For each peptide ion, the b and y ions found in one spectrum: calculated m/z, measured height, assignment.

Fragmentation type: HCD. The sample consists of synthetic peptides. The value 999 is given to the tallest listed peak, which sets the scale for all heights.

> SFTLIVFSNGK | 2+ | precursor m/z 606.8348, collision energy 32
```text
* Masse 147.113, Int. 207 "y1"
* Masse 204.134, Int. 158 "y2"
* Masse 235.108, Int. 634 "b2"
* Masse 318.177, Int. 195 "y3"
* Masse 336.155, Int. 487 "b3"
* Masse 405.209, Int. 439 "y4"
* Masse 449.239, Int. 171 "b4"
* Masse 552.278, Int. 853 "y5"
* Masse 562.324, Int. 37 "b5"
* Masse 651.346, Int. 999 "y6"
* Masse 764.430, Int. 840 "y7"
* Masse 877.514, Int. 390 "y8"
* Masse 978.562, Int. 451 "y9"
```

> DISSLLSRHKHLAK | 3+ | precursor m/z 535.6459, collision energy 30
```text
* Masse 147.113, Int. 50 "y1"
* Masse 218.150, Int. 20 "y2"
* Masse 229.118, Int. 110 "b2"
* Masse 316.150, Int. 20 "b3"
* Masse 331.234, Int. 20 "y3"
* Masse 468.293, Int. 30 "y4"
* Masse 488.794, Int. 20 "y8^2"
* Masse 545.336, Int. 60 "y9^2"
* Masse 601.878, Int. 50 "y10^2"
* Masse 645.394, Int. 120 "y11^2"
* Masse 688.910, Int. 999 "y12^2"
* Masse 694.394, Int. 10 "b12^2"
* Masse 729.912, Int. 20 "b13^2"
```

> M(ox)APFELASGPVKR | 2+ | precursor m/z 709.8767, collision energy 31
```text
* Masse 175.119, Int. 120 "y1"
* Masse 219.080, Int. 160 "b2"
* Masse 303.214, Int. 20 "y2"
* Masse 414.259, Int. 10 "y8^2"
* Masse 463.201, Int. 10 "b4"
* Masse 478.780, Int. 30 "y9^2"
* Masse 499.335, Int. 50 "y4"
* Masse 552.314, Int. 50 "y10^2"
* Masse 556.357, Int. 140 "y5"
* Masse 592.244, Int. 50 "b5"
* Masse 600.840, Int. 999 "y11^2"
* Masse 636.359, Int. 80 "y12^2"
* Masse 643.389, Int. 330 "y6"
* Masse 705.328, Int. 20 "b6"
* Masse 714.426, Int. 430 "y7"
* Masse 827.510, Int. 330 "y8"
* Masse 956.552, Int. 240 "y9"
* Masse 1103.621, Int. 140 "y10"
* Masse 1200.674, Int. 529 "y11"
* Masse 1271.711, Int. 20 "y12"
```

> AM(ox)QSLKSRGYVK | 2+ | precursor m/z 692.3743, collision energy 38
```text
* Masse 147.113, Int. 639 "y1"
* Masse 219.080, Int. 420 "b2"
* Masse 246.181, Int. 200 "y2"
* Masse 347.138, Int. 90 "b3"
* Masse 434.170, Int. 120 "b4"
* Masse 466.266, Int. 90 "y4"
* Masse 519.309, Int. 170 "y9^2"
* Masse 583.338, Int. 300 "y10^2"
* Masse 656.856, Int. 110 "y11^2"
* Masse 709.399, Int. 709 "y6"
* Masse 837.494, Int. 659 "y7"
* Masse 950.578, Int. 450 "y8"
* Masse 1037.610, Int. 999 "y9"
* Masse 1138.567, Int. 80 "b10"
* Masse 1165.669, Int. 559 "y10"
```

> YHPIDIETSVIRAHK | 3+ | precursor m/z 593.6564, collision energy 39
```text
* Masse 147.113, Int. 210 "y1"
* Masse 284.172, Int. 20 "y2"
* Masse 301.130, Int. 999 "b2"
* Masse 355.209, Int. 20 "y3"
* Masse 398.182, Int. 20 "b3"
* Masse 511.310, Int. 20 "y4"
* Masse 624.394, Int. 110 "y5"
* Masse 626.293, Int. 20 "b5"
* Masse 634.852, Int. 20 "y11^2"
* Masse 723.462, Int. 60 "y6"
* Masse 739.377, Int. 20 "b6"
* Masse 739.920, Int. 20 "y13^2"
* Masse 810.494, Int. 140 "y7"
* Masse 911.542, Int. 270 "y8"
* Masse 1040.585, Int. 210 "y9"
* Masse 1153.669, Int. 90 "y10"
* Masse 1268.696, Int. 180 "y11"
```

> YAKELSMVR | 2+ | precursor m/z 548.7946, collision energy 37
```text
* Masse 175.119, Int. 210 "y1"
* Masse 235.108, Int. 80 "b2"
* Masse 274.187, Int. 40 "y2"
* Masse 363.203, Int. 20 "b3"
* Masse 405.228, Int. 60 "y3"
* Masse 431.744, Int. 220 "y7^2"
* Masse 467.263, Int. 60 "y8^2"
* Masse 492.260, Int. 390 "y4"
* Masse 605.344, Int. 699 "y5"
* Masse 734.387, Int. 999 "y6"
* Masse 862.482, Int. 350 "y7"
* Masse 933.519, Int. 140 "y8"
```

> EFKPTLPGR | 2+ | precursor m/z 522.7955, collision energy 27
```text
* Masse 277.118, Int. 30 "b2"
* Masse 320.692, Int. 50 "y6^2"
* Masse 329.193, Int. 110 "y3"
* Masse 384.740, Int. 200 "y7^2"
* Masse 405.213, Int. 20 "b3"
* Masse 442.277, Int. 20 "y4"
* Masse 458.274, Int. 50 "y8^2"
* Masse 543.325, Int. 50 "y5"
* Masse 640.378, Int. 999 "y6"
* Masse 768.473, Int. 40 "y7"
```

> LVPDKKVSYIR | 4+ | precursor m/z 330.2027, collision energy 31
```text
* Masse 175.119, Int. 769 "y1"
* Masse 213.160, Int. 80 "b2"
* Masse 288.203, Int. 659 "y2"
* Masse 369.217, Int. 929 "y9^3"
* Masse 383.235, Int. 130 "y6^2"
* Masse 447.282, Int. 450 "y7^2"
* Masse 451.266, Int. 460 "y3"
* Masse 504.795, Int. 390 "y8^2"
* Masse 538.298, Int. 999 "y4"
* Masse 553.334, Int. 380 "b5"
* Masse 637.367, Int. 789 "y5"
* Masse 765.462, Int. 470 "y6"
* Masse 893.557, Int. 60 "y7"
```